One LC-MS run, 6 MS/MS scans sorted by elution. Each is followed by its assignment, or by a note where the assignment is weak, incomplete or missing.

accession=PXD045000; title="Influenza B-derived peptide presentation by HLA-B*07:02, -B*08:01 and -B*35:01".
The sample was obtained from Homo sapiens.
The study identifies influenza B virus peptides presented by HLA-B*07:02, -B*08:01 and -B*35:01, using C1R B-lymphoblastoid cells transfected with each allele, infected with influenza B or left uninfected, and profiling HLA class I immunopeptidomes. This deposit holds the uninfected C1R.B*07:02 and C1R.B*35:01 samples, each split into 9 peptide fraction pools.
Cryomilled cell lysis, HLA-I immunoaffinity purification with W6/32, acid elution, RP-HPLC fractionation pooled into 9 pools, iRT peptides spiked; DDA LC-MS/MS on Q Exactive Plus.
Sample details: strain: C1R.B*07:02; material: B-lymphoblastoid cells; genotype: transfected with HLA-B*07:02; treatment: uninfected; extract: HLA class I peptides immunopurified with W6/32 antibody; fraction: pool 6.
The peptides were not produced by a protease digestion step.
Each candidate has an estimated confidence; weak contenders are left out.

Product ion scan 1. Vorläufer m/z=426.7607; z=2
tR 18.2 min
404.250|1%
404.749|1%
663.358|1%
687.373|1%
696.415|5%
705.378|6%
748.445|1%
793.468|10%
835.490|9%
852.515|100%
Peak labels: 696.415 (y7) | 705.378 (b7-NH3) | 852.515 (precursor)
Likeliest peptide: RPRPGTGL-(amid) (0.60); or none of these (0.40)

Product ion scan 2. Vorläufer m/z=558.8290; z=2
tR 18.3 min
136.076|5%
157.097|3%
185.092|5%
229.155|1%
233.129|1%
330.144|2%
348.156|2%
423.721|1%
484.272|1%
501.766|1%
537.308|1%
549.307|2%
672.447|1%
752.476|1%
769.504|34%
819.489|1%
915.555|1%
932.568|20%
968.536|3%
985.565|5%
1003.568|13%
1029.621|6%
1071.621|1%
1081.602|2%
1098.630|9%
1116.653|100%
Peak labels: 672.447 (y5) | 769.504 (y6) | 932.568 (y7) | 1029.621 (y8) | 185.092 (b2) | 348.156 (b3) | 985.565 (b8) | 752.476 (y6-NH3) | 330.144 (b3-H2O) | 968.536 (b8-NH3) | 157.097 (a2) | 1116.653 (precursor) | 136.076 (Y immonium)
Likeliest peptide: SPYPKRKQI (0.99)

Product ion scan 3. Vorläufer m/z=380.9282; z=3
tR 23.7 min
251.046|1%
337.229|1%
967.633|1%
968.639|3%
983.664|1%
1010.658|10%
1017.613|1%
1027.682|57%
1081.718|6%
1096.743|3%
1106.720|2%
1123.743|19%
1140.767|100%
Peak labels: 967.633 (y8-NH3) | 1140.767 (precursor)
Likeliest peptide: RVRVTKLRL (0.60); or none of these (0.40)

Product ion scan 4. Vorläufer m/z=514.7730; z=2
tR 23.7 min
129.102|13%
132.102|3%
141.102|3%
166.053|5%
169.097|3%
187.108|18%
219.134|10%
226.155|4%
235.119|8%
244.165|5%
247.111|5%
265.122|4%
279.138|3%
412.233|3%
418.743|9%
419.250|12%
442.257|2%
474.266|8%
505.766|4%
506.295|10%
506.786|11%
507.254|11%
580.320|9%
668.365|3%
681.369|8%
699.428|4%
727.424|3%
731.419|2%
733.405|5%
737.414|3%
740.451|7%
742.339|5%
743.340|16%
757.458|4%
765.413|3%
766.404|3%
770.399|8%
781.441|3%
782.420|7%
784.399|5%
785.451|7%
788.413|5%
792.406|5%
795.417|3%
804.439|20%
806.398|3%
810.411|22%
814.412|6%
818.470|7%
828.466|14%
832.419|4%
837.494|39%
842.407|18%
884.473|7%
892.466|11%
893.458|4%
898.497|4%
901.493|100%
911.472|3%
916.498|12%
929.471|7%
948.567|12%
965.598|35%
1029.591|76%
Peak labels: 219.134 (y2) | 412.233 (b4) | 580.320 (b6) | 681.369 (b7) | 810.411 (b8) | 792.406 (b8-H2O) | 782.420 (a8) | 505.766 (precursor-H2O^2)
Likeliest peptide: RPASPATETV (0.90)

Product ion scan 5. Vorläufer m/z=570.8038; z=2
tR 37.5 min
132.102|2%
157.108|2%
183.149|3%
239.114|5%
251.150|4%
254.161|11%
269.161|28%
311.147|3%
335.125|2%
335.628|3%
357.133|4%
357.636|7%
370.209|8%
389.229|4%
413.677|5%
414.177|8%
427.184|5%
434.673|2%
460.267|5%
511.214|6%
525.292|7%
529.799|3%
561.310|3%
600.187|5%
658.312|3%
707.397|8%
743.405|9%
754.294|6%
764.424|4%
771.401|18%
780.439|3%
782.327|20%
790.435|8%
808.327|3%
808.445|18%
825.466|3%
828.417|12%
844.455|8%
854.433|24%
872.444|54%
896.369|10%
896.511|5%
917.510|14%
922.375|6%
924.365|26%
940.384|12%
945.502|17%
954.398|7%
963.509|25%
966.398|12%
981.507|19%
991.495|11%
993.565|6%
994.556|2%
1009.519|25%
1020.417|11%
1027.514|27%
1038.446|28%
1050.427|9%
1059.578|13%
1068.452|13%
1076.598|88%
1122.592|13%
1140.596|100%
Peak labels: 132.102 (y1) | 269.161 (y2) | 370.209 (y3) | 825.466 (y6) | 896.511 (y7) | 993.565 (y8) | 658.312 (b5) | 771.401 (b6) | 872.444 (b7) | 251.150 (y2-H2O) | 808.445 (y6-NH3) | 707.397 (b6-CH4SO) | 854.433 (b7-H2O) | 945.502 (b8-CH4SO) | 991.495 (b8-H2O) | 743.405 (a6) | 844.455 (a7) | 1140.596 (precursor)
Likeliest peptide: M(ox)PARWLTHL (0.99)

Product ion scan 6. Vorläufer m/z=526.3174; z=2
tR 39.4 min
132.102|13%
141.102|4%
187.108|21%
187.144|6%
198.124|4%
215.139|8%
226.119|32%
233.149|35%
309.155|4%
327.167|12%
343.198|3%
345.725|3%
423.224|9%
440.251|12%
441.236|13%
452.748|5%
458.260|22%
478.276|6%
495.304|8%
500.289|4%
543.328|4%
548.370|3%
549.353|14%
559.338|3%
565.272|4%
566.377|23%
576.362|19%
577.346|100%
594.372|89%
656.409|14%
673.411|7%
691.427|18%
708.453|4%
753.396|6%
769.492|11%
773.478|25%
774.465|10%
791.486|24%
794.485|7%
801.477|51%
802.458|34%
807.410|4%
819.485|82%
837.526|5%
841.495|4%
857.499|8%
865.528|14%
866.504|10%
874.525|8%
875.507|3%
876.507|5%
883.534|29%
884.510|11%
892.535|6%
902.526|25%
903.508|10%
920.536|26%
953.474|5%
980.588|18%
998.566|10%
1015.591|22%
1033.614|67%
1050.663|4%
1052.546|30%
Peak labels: 132.102 (y1) | 233.149 (y2) | 458.260 (y4) | 226.119 (b2) | 495.304 (b4) | 594.372 (b5) | 691.427 (b6) | 819.485 (b7) | 920.536 (b8) | 215.139 (y2-H2O) | 343.198 (y3-H2O) | 440.251 (y4-H2O) | 441.236 (y4-NH3) | 478.276 (b4-NH3) | 576.362 (b5-H2O) | 577.346 (b5-NH3) | 673.411 (b6-H2O) | 801.477 (b7-H2O) | 802.458 (b7-NH3) | 902.526 (b8-H2O) | 903.508 (b8-NH3) | 198.124 (a2) | 566.377 (a5) | 791.486 (a7) | 892.535 (a8) | 309.155 (int(PQT-H2O)) | 327.167 (int(PQT))
Likeliest peptide: QPRLVPQTI (0.99)